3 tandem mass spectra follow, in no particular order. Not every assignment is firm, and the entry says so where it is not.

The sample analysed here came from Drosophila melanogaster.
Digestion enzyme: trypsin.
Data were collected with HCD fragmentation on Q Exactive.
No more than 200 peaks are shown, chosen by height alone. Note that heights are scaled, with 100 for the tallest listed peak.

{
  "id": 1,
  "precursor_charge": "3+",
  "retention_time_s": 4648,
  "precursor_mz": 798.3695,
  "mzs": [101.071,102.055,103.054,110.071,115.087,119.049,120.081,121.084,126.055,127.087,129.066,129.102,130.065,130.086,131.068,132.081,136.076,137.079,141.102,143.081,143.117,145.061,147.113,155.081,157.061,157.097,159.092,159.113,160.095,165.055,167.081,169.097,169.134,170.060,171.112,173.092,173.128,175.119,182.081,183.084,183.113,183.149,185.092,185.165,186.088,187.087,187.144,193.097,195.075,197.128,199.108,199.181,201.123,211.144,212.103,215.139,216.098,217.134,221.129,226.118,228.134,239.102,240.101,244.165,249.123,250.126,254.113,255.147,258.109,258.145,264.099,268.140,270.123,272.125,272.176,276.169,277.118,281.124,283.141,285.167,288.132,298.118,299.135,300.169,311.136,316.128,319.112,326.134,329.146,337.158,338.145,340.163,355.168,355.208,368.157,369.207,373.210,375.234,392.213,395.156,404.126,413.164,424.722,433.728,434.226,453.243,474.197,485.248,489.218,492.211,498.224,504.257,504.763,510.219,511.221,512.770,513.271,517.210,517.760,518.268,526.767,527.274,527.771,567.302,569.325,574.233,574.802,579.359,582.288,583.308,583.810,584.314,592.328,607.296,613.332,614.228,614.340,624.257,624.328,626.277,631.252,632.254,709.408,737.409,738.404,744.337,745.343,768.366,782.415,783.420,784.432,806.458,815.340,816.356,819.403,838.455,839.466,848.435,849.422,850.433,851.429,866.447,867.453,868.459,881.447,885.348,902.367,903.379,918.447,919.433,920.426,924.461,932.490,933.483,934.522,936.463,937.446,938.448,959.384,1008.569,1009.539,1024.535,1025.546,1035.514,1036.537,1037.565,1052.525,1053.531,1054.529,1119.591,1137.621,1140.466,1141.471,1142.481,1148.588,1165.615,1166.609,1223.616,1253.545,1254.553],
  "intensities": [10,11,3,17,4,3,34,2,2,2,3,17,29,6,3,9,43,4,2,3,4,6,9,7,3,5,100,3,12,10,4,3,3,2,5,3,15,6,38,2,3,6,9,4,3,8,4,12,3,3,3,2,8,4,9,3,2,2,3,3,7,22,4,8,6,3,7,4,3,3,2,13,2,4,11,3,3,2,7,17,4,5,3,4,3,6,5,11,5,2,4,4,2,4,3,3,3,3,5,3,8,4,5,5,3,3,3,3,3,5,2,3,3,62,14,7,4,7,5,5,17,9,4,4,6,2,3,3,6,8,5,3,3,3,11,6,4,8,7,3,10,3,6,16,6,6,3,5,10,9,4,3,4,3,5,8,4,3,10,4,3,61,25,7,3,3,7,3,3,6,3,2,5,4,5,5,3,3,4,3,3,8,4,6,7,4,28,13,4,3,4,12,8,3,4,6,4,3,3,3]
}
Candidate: no reliable match

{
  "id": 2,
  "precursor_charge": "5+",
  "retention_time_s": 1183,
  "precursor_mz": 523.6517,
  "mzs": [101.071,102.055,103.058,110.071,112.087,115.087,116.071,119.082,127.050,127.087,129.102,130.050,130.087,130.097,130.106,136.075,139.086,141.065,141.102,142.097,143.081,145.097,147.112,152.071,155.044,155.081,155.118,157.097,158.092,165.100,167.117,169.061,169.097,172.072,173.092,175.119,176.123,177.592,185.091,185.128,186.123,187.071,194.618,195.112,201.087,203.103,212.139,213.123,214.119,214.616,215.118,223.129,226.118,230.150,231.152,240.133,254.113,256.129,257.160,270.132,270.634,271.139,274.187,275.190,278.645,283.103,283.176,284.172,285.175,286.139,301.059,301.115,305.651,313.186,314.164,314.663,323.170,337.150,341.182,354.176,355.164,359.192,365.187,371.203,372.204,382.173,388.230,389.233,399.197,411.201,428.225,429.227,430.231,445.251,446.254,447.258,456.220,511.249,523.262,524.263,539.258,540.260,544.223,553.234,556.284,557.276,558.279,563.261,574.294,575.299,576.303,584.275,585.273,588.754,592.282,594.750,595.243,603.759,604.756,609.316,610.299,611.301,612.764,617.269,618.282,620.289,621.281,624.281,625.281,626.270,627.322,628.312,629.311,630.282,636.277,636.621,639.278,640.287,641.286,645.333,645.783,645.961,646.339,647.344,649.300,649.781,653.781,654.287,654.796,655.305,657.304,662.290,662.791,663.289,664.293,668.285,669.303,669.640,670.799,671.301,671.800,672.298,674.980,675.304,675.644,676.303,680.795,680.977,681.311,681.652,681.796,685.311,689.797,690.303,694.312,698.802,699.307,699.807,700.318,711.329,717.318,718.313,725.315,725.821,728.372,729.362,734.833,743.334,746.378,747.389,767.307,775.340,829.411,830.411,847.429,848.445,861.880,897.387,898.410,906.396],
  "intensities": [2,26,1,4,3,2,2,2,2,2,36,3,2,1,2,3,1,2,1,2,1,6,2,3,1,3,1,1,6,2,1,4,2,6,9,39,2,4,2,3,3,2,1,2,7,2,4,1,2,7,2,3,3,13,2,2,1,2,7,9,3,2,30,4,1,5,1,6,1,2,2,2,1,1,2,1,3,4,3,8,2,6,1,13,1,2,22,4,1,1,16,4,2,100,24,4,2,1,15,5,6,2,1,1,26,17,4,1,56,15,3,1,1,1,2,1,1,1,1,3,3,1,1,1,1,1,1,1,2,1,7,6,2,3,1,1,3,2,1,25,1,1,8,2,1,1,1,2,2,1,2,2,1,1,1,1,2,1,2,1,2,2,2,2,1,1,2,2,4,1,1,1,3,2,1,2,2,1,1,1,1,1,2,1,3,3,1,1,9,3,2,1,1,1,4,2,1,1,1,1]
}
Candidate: no peptide assigned

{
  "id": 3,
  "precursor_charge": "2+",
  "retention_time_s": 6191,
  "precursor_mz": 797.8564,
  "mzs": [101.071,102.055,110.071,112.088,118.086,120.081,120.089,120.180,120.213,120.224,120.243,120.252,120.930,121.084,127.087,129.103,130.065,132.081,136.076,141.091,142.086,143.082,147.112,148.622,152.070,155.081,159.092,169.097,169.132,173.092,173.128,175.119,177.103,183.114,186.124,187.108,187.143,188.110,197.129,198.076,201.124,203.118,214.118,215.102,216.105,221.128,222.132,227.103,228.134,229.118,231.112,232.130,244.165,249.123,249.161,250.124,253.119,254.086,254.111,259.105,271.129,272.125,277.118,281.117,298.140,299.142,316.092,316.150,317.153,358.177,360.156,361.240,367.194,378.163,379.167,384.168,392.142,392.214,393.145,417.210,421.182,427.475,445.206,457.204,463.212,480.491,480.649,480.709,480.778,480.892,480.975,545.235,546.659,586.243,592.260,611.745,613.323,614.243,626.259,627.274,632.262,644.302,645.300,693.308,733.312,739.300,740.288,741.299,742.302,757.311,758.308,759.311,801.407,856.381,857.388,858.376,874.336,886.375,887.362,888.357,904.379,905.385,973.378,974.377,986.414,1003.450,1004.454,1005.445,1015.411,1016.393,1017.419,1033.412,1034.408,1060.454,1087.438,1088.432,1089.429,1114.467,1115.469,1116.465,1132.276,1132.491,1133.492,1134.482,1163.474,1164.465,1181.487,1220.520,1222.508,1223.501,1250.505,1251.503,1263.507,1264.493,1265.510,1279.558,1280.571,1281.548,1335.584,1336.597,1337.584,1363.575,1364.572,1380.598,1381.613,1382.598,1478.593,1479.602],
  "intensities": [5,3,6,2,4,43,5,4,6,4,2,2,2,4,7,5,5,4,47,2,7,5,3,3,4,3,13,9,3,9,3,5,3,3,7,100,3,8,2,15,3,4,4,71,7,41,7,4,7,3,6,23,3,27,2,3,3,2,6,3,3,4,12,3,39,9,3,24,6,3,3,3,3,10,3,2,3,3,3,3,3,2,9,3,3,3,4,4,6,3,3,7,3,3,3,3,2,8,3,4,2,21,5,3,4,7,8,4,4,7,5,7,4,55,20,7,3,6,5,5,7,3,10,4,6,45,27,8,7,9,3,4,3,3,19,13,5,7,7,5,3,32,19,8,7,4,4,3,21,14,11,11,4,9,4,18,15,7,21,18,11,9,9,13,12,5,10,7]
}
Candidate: unidentified